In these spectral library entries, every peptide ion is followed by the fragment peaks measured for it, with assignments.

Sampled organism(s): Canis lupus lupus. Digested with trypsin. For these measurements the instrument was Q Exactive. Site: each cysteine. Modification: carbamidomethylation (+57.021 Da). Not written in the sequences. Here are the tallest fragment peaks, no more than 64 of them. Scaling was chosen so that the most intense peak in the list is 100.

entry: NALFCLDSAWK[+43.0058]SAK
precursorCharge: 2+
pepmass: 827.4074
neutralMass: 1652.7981
mz_values: [120.081, 129.103, 130.086, 133.043, 136.075, 141.065, 147.112, 158.092, 159.091, 165.102, 172.072, 173.128, 175.119, 185.092, 186.087, 213.087, 218.149, 233.164, 240.133, 246.127, 260.196, 261.162, 271.176, 281.160, 282.144, 299.171, 305.182, 308.105, 326.170, 421.189, 476.281, 493.277, 604.266, 619.354, 641.937, 662.363, 663.376, 726.853, 734.416, 777.420, 803.416, 820.434, 849.444, 892.455, 918.434, 935.460, 964.472, 1005.533, 1031.526, 1042.532, 1043.539, 1048.535, 1127.541, 1165.562, 1178.592, 1191.541, 1208.565, 1312.629, 1338.614, 1341.633, 1355.639, 1425.707, 1452.703, 1660.847]
intensity_values: [39, 11, 6, 9, 12, 6, 11, 28, 11, 6, 5, 14, 6, 7, 56, 22, 7, 8, 11, 6, 7, 6, 12, 7, 14, 100, 22, 13, 10, 5, 14, 9, 6, 12, 13, 11, 7, 6, 6, 11, 6, 14, 8, 20, 10, 28, 12, 18, 7, 6, 8, 28, 11, 41, 5, 23, 30, 39, 19, 5, 32, 6, 6, 6]
label: ["F immonium", "y1-H2O", "y1-NH3", "C(cam) immonium", null, null, "y1", "a2", "W immonium", null, null, null, null, null, "b2", null, "y2", "int(LF-CO)", null, null, null, "int(LF)", "a3", "b3-H2O", "b3-NH3", "b3", "y3", "int(FC)", null, "int(LFC)", "y4", null, null, null, null, "y5", null, null, null, null, "y7-NH3", "y7", null, null, "y8-NH3", "y8", null, null, "y9-NH3", null, null, "y9", null, null, null, "y10-NH3", "y10", null, "y11-NH3", null, "y11", null, null, null]
Reliability: very likely